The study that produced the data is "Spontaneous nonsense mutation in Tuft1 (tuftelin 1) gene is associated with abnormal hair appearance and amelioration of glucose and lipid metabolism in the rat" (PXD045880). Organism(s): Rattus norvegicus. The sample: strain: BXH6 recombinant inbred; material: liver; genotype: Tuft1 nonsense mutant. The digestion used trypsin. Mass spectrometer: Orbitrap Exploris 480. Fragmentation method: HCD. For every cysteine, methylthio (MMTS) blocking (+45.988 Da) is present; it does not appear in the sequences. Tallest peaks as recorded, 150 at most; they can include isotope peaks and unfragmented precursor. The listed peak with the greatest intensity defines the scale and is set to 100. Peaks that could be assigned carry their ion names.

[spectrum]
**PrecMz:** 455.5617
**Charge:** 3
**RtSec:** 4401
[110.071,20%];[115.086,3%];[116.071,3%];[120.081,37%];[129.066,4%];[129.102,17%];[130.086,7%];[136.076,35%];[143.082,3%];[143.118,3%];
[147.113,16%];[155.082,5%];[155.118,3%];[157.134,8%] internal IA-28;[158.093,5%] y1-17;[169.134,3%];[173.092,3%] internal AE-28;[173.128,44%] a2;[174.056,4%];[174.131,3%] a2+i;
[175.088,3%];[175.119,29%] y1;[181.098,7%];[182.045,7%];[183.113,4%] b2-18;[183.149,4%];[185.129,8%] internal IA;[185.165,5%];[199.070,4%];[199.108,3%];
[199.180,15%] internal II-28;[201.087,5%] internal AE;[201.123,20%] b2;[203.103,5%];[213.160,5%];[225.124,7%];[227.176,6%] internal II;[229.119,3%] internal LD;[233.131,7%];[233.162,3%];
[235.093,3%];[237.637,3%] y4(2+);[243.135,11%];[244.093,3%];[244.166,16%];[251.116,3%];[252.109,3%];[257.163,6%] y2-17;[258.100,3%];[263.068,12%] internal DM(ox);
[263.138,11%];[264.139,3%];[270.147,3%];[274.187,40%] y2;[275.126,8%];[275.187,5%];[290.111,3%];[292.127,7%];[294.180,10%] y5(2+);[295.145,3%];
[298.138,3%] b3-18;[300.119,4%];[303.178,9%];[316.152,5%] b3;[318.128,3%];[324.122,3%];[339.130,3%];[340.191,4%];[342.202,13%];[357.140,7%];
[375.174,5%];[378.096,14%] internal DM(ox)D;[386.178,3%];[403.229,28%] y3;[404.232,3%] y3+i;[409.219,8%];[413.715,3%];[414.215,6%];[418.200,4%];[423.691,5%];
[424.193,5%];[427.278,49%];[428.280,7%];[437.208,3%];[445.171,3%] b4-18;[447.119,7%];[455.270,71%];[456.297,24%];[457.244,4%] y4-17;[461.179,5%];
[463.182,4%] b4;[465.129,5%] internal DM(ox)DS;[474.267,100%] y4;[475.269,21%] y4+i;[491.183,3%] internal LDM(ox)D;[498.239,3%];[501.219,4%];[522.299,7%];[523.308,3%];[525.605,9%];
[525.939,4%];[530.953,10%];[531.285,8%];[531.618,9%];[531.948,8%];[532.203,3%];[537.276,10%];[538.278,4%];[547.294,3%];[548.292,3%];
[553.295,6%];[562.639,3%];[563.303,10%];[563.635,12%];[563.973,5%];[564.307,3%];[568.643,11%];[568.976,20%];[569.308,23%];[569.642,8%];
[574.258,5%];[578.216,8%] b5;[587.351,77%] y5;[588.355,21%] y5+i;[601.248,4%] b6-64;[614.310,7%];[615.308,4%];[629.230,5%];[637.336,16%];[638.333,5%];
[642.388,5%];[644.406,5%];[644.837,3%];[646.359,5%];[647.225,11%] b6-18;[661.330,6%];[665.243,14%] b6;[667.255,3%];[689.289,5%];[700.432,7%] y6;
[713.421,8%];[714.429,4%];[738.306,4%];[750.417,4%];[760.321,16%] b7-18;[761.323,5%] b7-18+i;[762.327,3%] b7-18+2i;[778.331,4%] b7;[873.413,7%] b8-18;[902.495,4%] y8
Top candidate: SLDM(ox)DSIIAEVR (99%)
Chemical formula: C56H97N15O22S | Mass error: -1.5 ppm | Intensity explained: 42% | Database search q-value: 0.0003 | Order not fixed by the main ion series: S1-L2